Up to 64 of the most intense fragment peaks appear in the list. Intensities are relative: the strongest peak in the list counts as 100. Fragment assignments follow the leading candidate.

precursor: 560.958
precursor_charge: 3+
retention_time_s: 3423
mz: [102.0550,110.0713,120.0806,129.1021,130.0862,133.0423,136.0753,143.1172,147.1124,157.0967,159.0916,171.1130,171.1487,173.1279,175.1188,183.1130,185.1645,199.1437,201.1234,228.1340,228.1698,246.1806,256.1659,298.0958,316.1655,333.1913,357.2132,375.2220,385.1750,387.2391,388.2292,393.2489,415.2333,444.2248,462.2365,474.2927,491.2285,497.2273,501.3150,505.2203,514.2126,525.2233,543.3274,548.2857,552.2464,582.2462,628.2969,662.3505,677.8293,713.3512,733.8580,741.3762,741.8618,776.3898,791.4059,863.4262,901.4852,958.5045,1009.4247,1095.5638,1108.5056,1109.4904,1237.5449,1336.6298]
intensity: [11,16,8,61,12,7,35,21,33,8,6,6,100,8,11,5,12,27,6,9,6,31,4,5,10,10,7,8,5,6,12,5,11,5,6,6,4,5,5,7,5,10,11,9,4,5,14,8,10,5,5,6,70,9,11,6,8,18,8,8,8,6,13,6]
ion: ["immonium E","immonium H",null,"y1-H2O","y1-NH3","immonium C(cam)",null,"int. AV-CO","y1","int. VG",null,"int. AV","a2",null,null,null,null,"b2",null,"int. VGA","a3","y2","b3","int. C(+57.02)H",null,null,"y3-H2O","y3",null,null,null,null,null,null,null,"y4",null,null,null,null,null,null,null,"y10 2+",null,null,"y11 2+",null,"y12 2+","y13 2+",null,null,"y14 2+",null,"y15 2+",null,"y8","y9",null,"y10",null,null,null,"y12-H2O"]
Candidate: VVGAVC(+57.02)HGPC(+57.02)GLVEVK [99%]
PTMs: carbamidomethylation on C6 and carbamidomethylation on C10 | Theoretical neutral mass: 1679.8487 Da | Backbone bonds with an ion: 12 of 15 | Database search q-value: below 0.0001 | Protein match: DJ-1/PfpI domain-containing protein (AXG93_2841s1030, A0A176WR29) | Protein positions: 132-147 | Species: Marchantia polymorpha
Probable co-eluting peptide: VKPSAEEYNSLEWK, charge 3, m/z 560.61; its peaks: 333.1913 (y2), 462.2365 (y3), 662.3505 (y5), 741.3762 (b7), 776.3898 (y6)

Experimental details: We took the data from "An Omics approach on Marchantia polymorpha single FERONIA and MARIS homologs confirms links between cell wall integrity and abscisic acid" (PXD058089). Species: Marchantia polymorpha. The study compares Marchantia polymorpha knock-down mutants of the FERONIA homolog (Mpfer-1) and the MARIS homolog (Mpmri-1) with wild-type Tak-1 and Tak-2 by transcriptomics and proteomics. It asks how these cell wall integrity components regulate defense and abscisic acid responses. Sample details: run type: fraction series; material: thallus with rhizoids; pooled conditions: Tak-1, Tak-2, Mpfer-1, Mpmri-1; extract: strong cation exchange fractionation; fraction: SCX fraction 8. The peptides come from proteins digested with trypsin. Setup: Q Exactive Plus, HCD.